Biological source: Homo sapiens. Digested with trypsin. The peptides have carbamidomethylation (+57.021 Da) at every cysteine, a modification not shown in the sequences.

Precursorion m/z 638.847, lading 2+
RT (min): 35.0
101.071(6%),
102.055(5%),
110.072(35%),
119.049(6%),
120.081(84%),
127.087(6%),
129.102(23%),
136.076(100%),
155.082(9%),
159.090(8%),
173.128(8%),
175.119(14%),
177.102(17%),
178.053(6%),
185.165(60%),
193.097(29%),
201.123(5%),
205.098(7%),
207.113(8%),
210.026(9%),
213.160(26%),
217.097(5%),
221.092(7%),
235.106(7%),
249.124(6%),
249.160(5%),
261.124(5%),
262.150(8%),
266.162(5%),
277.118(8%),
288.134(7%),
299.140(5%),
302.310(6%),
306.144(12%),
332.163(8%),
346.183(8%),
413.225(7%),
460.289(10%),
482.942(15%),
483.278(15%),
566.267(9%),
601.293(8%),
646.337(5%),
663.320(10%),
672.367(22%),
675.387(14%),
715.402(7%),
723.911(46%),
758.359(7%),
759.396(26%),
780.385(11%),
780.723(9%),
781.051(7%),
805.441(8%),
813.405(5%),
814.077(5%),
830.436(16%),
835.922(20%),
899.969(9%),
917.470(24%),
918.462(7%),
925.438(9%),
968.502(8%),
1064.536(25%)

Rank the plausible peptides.
LVFSASPDATIR
Confidence: 99%

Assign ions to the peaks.
- F immonium, 120.081
- a2, 185.165
- b2, 213.160
- y7, 759.396
- y10, 1064.536
- y9, 917.470
- y6, 672.367
- y8, 830.436
- y1, 175.119
- internal-FSA, 306.144
- y4, 460.289
- internal-FSA-18, 288.134
- y8-17, 813.405

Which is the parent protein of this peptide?
Pre-mRNA-processing factor 19 (PRPF19, Q9UMS4), residues 278 to 289.

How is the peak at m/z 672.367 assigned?
You are looking at y6 at m/z 672.367, which corresponds to the last 6 residues (PDATIR), charge 1+.

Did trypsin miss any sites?
The peptide contains none.

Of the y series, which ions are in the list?
y1, y4, y6, y7, y8, y9 and y10.